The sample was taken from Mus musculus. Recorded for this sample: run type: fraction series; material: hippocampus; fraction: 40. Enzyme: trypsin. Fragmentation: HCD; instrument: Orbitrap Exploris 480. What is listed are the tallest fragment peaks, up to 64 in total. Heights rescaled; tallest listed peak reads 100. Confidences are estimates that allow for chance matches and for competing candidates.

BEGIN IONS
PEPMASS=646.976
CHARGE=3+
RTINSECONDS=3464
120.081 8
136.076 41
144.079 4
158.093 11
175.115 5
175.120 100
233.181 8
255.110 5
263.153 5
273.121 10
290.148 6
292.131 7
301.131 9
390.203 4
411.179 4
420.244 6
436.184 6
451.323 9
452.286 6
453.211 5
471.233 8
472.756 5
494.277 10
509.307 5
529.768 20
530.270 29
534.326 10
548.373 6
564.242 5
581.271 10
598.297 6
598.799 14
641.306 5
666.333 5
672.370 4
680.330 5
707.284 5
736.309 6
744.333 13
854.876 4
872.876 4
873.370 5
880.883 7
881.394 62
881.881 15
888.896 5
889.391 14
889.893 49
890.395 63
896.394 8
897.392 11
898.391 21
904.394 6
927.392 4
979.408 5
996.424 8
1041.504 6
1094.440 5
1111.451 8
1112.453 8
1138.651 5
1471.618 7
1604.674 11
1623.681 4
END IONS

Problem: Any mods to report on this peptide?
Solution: Yes, it has a TMTpro tag on the N-terminus.

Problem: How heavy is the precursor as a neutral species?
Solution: Computed: 1937.906 Da. Method: (m/z − 1.00728) × 3.

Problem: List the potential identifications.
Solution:
#1 [TMTpro]-FGYRDDHYQYDR, confident

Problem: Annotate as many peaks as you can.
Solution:
y(1)	175.120
y(6)	881.394
imm Y	136.076
b(6)^2	529.768
y(5)	744.333
y(1)-17	158.093
y(4)	581.271
y(2)-17	273.121
int(HY)	301.131
y(8)+i	1112.453
y(8)	1111.451
y(7)	996.424
imm F	120.081
int(YQ)	292.131
b(7)^2	598.297
y(3)-17	436.184
y(2)	290.148
b(6)-17	1041.504
b(1)	452.286
p-17^3	641.306
y(3)	453.211
y(4)-17	564.242
b(2)	509.307
b(3)	672.370

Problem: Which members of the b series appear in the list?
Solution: b1, b2, b3, b6 and b7.

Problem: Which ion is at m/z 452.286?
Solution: Ion b(1) is the peak at m/z 452.286: the first residue (F), charge 1+.

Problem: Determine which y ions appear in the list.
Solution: y1, y2, y3, y4, y5, y6, y7 and y8.

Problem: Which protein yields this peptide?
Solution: Protein piccolo (Pclo, Q9QYX7), residues 2896 to 2907.